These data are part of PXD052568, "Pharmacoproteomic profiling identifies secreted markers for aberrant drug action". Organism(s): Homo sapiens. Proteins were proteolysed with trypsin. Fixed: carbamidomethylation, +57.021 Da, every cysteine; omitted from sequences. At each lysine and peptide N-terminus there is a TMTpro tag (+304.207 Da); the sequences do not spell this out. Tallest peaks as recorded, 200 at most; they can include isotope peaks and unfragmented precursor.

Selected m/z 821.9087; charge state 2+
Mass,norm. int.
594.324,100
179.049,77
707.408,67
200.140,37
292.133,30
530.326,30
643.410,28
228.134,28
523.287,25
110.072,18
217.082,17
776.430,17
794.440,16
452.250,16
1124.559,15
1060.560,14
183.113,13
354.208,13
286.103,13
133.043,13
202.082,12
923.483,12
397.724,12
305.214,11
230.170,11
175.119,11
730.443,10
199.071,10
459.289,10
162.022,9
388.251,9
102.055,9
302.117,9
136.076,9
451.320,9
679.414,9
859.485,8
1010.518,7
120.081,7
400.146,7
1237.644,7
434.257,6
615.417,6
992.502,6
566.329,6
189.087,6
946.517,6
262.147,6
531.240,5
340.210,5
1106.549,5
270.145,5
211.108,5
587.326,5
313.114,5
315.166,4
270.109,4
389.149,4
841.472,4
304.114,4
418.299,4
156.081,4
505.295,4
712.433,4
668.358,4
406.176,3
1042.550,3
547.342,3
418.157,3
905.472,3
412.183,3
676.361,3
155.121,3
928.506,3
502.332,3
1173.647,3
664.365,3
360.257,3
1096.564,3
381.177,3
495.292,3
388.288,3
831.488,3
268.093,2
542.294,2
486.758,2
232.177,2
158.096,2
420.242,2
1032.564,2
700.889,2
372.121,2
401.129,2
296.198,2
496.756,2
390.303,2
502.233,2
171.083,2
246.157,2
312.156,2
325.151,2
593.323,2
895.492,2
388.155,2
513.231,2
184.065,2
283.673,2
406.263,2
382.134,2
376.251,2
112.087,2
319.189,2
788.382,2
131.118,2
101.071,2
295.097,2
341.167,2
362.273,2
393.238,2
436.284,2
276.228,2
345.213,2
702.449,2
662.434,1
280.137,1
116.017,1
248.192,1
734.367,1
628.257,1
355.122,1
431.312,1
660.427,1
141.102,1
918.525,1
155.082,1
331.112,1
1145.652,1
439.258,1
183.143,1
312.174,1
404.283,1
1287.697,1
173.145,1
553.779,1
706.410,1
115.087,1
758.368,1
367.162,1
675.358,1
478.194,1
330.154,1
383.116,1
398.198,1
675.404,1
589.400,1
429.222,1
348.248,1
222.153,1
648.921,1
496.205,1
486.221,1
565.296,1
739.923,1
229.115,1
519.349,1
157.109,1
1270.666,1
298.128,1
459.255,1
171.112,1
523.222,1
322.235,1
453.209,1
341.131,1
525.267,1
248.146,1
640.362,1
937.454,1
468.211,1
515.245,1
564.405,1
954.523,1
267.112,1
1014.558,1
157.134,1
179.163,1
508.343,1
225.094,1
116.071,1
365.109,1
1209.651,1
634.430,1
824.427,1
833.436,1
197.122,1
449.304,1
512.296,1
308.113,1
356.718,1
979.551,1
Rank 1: M(ox)AAISESNINLC (0.99)
Calculated mass: 1641.8027 Da
Precursor mass error: +0.1 ppm
Organism: Homo sapiens
Termini: one end was not made by the enzyme
Order not shown by the fragments: none
Annotation:
mz,ion
102.055,immonium E
133.043,immonium C(cam)
179.049,y1
189.087,int. SE-CO
199.071,int. SE-H2O
200.140,int. NI-CO
202.082,int. SN
217.082,int. SE
228.134,int. NI
286.103,int. SES-H2O
292.133,y2
304.114,int. SES
305.214,intact tag
315.166,int. SNI
389.149,y3-NH3
406.176,y3
418.157,int. SESN
452.250,b1
459.289,b2-CH4SO
495.292,a2
502.233,y4-NH3
523.287,b2
530.326,b3-CH4SO
566.329,a3
594.324,b3
643.410,b4-CH4SO
679.414,a4
707.408,b4
730.443,b5-CH4SO
776.430,b5-H2O
794.440,b5
859.485,b6-CH4SO
895.492,a6
905.472,b6-H2O
923.483,b6
946.517,b7-CH4SO
992.502,b7-H2O
1010.518,b7
1060.560,b8-CH4SO
1096.564,a8
1106.549,b8-H2O
1124.559,b8
1173.647,b9-CH4SO
1209.651,a9
1237.644,b9